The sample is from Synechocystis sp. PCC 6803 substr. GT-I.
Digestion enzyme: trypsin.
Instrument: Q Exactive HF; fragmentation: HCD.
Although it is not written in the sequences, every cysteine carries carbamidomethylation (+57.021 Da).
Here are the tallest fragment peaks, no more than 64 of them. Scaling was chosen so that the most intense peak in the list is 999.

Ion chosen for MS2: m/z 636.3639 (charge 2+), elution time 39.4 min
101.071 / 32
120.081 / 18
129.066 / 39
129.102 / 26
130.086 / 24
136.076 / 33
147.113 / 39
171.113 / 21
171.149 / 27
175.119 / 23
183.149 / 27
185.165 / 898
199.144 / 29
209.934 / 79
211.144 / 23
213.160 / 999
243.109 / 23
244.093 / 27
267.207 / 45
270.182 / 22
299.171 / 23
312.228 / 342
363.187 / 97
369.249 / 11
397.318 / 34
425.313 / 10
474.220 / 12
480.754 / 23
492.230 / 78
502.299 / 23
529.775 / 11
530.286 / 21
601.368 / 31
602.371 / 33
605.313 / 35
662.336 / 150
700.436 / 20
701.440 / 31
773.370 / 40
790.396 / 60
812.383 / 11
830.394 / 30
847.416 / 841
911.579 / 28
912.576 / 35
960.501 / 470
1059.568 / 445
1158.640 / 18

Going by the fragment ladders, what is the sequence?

A neutral mass of 1270.713 Da follows from the precursor at m/z 636.3639 with charge 2+.

Reading from the C-terminal end, the y series starts at water plus a proton (19.018):
y1 147.113: +128.095 = K
y3 363.187: +216.074 = a gap, perhaps D + T, or E + S
y4 492.230: +129.043 = E
y5 605.313: +113.083 = L/I
y6 662.336: +57.023 = G
y7 790.396: +128.060 = Q
y8 847.416: +57.020 = G
y9 960.501: +113.085 = L/I
y10 1059.568: +99.067 = V
y11 1158.640: +99.072 = V
How far from the last y ion to MH+? 113.08 = L/I

Series: b; read from: N-terminus; start: a proton (1.007):
b2 213.160: +212.153 = a gap, perhaps L/I + V
b3 312.228: +99.068 = V
b4 425.313: +113.085 = L/I

Sequence with mass gaps: LVVLGQGLE[216.074]K. Mass does not tell L from I, so L stands for either.

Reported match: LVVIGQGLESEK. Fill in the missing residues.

216.074: SE, 216.075 by calculation
Whole peptide: calculated 1270.713 Da, measured 1270.713.

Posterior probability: 99%
Peak assignments: 147.113 (y(1)), 363.187 (y(3)), 492.230 (y(4)), 605.313 (y(5)), 662.336 (y(6)), 790.396 (y(7)), 847.416 (y(8)), 960.501 (y(9)), 480.754 (y(9)++), 1059.568 (y(10)), 530.286 (y(10)++), 1158.640 (y(11)), 213.160 (b(2)), 312.228 (b(3)), 425.313 (b(4)), 129.102 (y(1)-H2O), 130.086 (y(1)-NH3), 474.220 (y(4)-H2O), 773.370 (y(7)-NH3), 830.394 (y(8)-NH3), 185.165 (a(2)), 397.318 (a(4)), 171.113 (int(IG)), 171.149 (int(VV-CO)), 199.144 (int(VV)), 243.109 (int(GQG)), 270.182 (int(VIG)), 299.171 (int(IGQ)), 369.249 (int(VVIG)), 101.071 (imm Q)
Probably co-isolated: GADDPIVVAGNIK/2 at m/z 634.85, with 129.066 (b(2)), 244.093 (b(3)), 502.299 (y(5)), 601.368 (y(6)), 700.436 (y(7))